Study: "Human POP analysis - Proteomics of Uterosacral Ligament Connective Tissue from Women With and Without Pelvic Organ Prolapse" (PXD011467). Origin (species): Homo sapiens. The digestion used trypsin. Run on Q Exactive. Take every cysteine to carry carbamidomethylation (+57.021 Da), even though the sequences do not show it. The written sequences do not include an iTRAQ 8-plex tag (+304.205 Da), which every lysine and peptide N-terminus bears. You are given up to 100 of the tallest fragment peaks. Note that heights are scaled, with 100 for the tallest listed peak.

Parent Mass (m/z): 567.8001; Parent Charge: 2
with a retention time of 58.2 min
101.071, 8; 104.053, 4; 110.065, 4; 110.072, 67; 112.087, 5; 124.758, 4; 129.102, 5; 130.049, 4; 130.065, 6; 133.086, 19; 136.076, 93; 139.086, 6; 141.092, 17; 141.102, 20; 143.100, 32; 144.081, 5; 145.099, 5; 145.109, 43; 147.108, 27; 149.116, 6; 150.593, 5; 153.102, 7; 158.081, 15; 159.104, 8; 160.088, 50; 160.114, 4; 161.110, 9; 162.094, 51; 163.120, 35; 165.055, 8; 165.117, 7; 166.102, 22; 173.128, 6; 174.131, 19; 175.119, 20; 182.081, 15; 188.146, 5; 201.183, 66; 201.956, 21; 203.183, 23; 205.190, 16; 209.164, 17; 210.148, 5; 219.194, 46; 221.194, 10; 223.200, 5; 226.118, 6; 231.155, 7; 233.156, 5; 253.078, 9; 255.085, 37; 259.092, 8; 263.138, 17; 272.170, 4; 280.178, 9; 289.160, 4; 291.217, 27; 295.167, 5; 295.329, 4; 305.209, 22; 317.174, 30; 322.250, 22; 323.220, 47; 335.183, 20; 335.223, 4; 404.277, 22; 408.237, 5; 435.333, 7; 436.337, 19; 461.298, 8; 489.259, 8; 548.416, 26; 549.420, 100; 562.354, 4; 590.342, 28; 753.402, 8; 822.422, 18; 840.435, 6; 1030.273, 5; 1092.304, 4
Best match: VGEYSLY [leaning]
Measured neutral mass: 1133.586 Da
Peaks accounted for: 136.08: imm(Y), 590.34: b3, 404.28: b1, 305.21: cleaved tag, 822.42: b5-18, 182.08: y1, 753.40: b4, 461.30: b2, 840.44: b5, 295.17: y2, 562.35: a3